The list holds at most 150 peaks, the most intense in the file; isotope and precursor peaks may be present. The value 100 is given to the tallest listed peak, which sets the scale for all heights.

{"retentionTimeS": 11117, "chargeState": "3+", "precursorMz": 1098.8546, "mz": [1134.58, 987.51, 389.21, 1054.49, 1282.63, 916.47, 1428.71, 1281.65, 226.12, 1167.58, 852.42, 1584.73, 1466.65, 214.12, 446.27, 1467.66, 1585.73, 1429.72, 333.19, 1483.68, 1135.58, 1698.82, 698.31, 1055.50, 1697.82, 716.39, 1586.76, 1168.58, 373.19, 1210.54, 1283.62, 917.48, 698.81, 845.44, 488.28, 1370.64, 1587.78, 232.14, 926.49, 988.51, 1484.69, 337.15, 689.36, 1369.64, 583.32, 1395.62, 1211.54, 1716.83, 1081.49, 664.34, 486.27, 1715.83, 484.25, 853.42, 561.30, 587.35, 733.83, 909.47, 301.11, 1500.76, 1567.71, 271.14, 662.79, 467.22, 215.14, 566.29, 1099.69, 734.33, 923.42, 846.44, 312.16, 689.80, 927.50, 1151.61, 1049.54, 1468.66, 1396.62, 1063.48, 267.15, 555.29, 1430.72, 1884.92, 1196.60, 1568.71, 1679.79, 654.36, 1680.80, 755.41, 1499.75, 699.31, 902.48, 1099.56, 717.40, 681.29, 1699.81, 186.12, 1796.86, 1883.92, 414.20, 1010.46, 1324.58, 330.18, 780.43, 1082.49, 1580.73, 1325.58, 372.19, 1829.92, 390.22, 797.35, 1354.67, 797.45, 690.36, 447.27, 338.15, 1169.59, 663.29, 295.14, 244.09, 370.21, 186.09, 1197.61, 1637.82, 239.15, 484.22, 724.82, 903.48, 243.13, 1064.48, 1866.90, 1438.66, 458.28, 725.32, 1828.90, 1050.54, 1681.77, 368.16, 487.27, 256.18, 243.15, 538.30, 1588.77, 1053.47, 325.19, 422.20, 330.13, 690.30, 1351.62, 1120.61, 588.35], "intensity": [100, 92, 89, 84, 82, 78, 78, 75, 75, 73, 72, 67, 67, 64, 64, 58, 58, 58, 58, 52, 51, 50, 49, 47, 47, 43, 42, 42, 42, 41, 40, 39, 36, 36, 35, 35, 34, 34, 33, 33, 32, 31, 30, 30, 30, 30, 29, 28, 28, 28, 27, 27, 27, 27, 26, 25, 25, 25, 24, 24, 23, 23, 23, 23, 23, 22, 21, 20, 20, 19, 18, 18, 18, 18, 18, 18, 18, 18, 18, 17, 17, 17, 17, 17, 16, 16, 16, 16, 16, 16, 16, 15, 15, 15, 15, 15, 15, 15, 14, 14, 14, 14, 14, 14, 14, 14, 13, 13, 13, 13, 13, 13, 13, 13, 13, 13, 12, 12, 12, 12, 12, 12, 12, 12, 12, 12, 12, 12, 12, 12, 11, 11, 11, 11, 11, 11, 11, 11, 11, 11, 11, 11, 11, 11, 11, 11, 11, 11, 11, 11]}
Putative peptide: GENIIHGSDSAENAAIESAFFFAAEEVVRVD (prob. 0.99)
Modifications: none
Chemical formula: C144H216N38O51
Monoisotopic mass: 3293.5477 Da
Precursor mass error: -1.7 ppm
Share of listed intensity explained: 48%
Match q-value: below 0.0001
Measured neutral mass: 3293.542 Da
Residues the ladder does not order: G1-N3, I5-H6, G7-D9, E17-S18, R29-D31
Identified fragments: [(186.09, "int. NA"), (215.14, "int. IE-28"), (243.13, "int. IE"), (244.09, "int. EN"), (256.18, "int. VR"), (267.15, "int. FF-28"), (295.14, "int. FF"), (301.11, "b3"), (330.13, "int. AEE"), (370.21, "int. NAAI"), (372.19, "y3-17"), (389.21, "y3"), (390.22, "y3 iso1"), (414.20, "b4"), (488.28, "y4"), (587.35, "y5"), (588.35, "y5 iso1"), (662.79, "b13^2"), (663.29, "b13^2 iso1"), (664.34, "b6"), (689.80, "b14-17^2"), (690.30, "b14-17^2 iso1"), (698.31, "b14^2"), (698.81, "b14^2 iso1"), (699.31, "b14^2 iso2"), (716.39, "y6"), (717.40, "y6 iso1"), (724.82, "b15-18^2"), (725.32, "b15-18^2 iso1"), (733.83, "b15^2"), (734.33, "b15^2 iso1"), (845.44, "y7"), (846.44, "y7 iso1"), (916.47, "y8"), (917.48, "y8 iso1"), (923.42, "b9"), (987.51, "y9"), (988.51, "y9 iso1"), (1010.46, "b10"), (1063.48, "b11-18"), (1064.48, "b11-18 iso1"), (1081.49, "b11"), (1082.49, "b11 iso1"), (1134.58, "y10"), (1135.58, "y10 iso1"), (1210.54, "b12"), (1211.54, "b12 iso1"), (1281.65, "y11"), (1324.58, "b13"), (1325.58, "b13 iso1"), (1395.62, "b14"), (1396.62, "b14 iso1"), (1428.71, "y12"), (1429.72, "y12 iso1"), (1430.72, "y12 iso2"), (1438.66, "a15"), (1466.65, "b15"), (1467.66, "b15 iso1"), (1468.66, "b15 iso2"), (1499.75, "y13"), (1500.76, "y13 iso1"), (1697.82, "y15-18"), (1698.82, "y15-18 iso1"), (1699.81, "y15-18 iso2"), (1715.83, "y15"), (1716.83, "y15 iso1"), (1828.90, "y16"), (1829.92, "y16 iso1")]

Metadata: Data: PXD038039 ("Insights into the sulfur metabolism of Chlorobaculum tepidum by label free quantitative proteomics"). The origin of the sample is Chlorobaculum tepidum TLS. Recorded for this sample: material: whole cell lysate; time: 40 hours post incubation. Digestion protease: trypsin. Fragmentation was carried out by HCD.